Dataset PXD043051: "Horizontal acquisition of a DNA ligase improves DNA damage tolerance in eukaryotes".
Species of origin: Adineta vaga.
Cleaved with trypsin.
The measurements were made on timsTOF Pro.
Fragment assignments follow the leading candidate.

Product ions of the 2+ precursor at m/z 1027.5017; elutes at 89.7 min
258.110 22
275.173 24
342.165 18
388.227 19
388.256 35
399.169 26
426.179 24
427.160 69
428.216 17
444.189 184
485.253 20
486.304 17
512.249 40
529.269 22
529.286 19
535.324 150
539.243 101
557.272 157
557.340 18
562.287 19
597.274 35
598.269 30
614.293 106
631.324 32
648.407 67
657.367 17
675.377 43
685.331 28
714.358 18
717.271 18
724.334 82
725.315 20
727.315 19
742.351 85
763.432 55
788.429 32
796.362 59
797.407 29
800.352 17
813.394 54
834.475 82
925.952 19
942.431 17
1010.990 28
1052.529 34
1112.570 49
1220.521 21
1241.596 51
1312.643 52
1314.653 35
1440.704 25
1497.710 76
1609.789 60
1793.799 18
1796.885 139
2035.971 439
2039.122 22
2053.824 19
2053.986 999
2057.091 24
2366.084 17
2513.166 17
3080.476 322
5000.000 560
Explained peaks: {"2053.986": "p", "444.189": "b3", "557.272": "b4", "535.324": "y4", "1796.885": "y15", "614.293": "b5", "742.351": "b6", "724.334": "b6-H2O", "834.475": "y7", "1497.710": "y13", "427.160": "b3-NH3", "648.407": "y5", "796.362": "b7-NH3", "763.432": "y6", "813.394": "b7", "1312.643": "y11", "1241.596": "y10", "1112.570": "y9", "388.256": "y3", "597.274": "b5-NH3", "1440.704": "y12", "275.173": "y2", "426.179": "b3-H2O", "258.110": "b2", "1220.521": "b10", "485.253": "WLGQ internal", "714.358": "a6", "942.431": "b8"}
Candidate peptides:
  QEWLGQAEDYADIFLQK [99%]
Formula: C94H136N22O30
Calculated monoisotopic mass: 2052.9793 Da
Precursor mass error: +4.7 ppm
Backbone bonds with an ion: 13 of 16
Source protein: Uncharacterized protein (BJG266_LOCUS16057, A0A814GZ97)
Protein positions: 10-26
Precursor neutral mass: 2052.989 Da